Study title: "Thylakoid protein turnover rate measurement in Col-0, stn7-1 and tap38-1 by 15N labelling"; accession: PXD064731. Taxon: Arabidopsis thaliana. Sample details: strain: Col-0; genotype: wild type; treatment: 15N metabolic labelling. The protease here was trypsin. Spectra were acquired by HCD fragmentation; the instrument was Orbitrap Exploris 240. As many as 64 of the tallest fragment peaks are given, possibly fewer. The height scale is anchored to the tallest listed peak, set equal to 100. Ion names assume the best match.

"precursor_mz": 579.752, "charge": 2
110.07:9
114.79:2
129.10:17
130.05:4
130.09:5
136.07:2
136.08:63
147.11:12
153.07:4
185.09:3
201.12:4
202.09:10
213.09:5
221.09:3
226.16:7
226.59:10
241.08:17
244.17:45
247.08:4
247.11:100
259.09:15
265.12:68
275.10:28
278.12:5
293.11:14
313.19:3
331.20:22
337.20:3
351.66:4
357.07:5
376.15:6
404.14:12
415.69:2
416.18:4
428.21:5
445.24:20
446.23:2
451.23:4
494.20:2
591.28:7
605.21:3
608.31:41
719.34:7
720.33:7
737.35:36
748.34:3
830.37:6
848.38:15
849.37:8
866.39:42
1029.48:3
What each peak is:
* 147.11 = y1
* 244.17 = y2
* 331.20 = y3
* 445.24 = y4
* 608.31 = y5
* 737.35 = y6
* 866.39 = y7
* 293.11 = b2
* 129.10 = y1-H2O
* 130.09 = y1-NH3
* 226.16 = y2-H2O
* 313.19 = y3-H2O
* 428.21 = y4-NH3
* 591.28 = y5-NH3
* 719.34 = y6-H2O
* 720.33 = y6-NH3
* 848.38 = y7-H2O
* 849.37 = y7-NH3
* 275.10 = b2-H2O
* 404.14 = b3-H2O
* 265.12 = a2
* 185.09 = internal SP
* 241.08 = internal EE-H2O
* 259.09 = internal EE
* 278.12 = internal YN
* 136.08 = imm(Y)
Best hit: EYEEYNSPK
Probability correct: 0.99
Bond coverage: 7 of 8
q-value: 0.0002